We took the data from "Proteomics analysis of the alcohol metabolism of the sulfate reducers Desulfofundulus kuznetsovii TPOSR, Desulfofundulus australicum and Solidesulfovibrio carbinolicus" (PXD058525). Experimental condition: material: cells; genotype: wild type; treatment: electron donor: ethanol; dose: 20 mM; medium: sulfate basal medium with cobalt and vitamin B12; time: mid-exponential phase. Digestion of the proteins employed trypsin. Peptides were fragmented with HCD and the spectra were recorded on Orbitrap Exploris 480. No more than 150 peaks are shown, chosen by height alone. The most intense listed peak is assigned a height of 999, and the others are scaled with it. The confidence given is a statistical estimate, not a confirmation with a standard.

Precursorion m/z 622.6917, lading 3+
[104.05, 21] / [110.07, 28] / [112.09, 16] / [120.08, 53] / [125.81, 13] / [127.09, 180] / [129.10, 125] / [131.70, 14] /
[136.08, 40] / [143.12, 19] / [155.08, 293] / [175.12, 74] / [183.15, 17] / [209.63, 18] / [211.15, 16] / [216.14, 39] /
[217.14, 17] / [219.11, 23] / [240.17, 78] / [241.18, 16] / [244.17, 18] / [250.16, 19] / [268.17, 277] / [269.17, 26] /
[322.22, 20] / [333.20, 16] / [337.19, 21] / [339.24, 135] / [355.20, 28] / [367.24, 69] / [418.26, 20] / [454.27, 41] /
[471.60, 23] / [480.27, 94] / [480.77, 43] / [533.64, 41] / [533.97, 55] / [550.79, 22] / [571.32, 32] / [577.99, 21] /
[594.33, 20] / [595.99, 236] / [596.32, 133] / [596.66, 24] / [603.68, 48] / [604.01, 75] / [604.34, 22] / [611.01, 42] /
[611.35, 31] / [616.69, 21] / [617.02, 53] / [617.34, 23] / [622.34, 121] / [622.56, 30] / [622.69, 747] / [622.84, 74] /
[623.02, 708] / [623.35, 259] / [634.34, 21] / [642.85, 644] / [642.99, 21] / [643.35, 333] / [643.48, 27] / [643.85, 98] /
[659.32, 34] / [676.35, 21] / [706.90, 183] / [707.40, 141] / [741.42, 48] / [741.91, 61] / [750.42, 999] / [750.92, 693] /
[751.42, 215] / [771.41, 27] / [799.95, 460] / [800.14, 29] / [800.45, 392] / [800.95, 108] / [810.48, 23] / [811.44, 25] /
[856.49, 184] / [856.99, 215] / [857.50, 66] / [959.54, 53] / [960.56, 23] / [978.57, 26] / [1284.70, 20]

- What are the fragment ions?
  Imm-R-17 = 112.09; a2 = 127.09; b2 = 155.08; y1 = 175.12; int. PL-28 = 183.15; y3^2 = 209.63; int. PL = 211.15; int. SK = 216.14; a3 = 240.17; a3 isotope = 241.18; b3-18 = 250.16; b3 = 268.17; b3 isotope = 269.17; a4 = 339.24; b4 = 367.24; y3 = 418.26; b5 = 454.27; y8^2 = 480.27; y8^2 isotope = 480.77; y14^3 = 533.64; y14^3 isotope = 533.97; y10^2 = 594.33; y16^3 = 603.68; y16^3 isotope = 604.01; p-18^3 = 616.69; p-17^3 = 617.02; p^3 = 622.69; p^3 isotope = 623.02; p^3 2nd isotope = 623.35; y11-17^2 = 634.34; y11^2 = 642.85; y11^2 isotope = 643.35; y11^2 2nd isotope = 643.85; y5-17 = 659.32; y5 = 676.35; y12^2 = 706.90; y12^2 isotope = 707.40; y13-18^2 = 741.42; y13-17^2 = 741.91; y13^2 = 750.42; y13^2 isotope = 750.92; y13^2 2nd isotope = 751.42; y14^2 = 799.95; y14^2 isotope = 800.45; y14^2 2nd isotope = 800.95; y15^2 = 856.49; y15^2 isotope = 856.99; y15^2 2nd isotope = 857.50; y8 = 959.54; b10-18 = 960.56; b10 = 978.57; y11 = 1284.70

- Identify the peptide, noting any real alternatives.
  GPLVSKPLDALVEESRR
Posterior probability: 0.99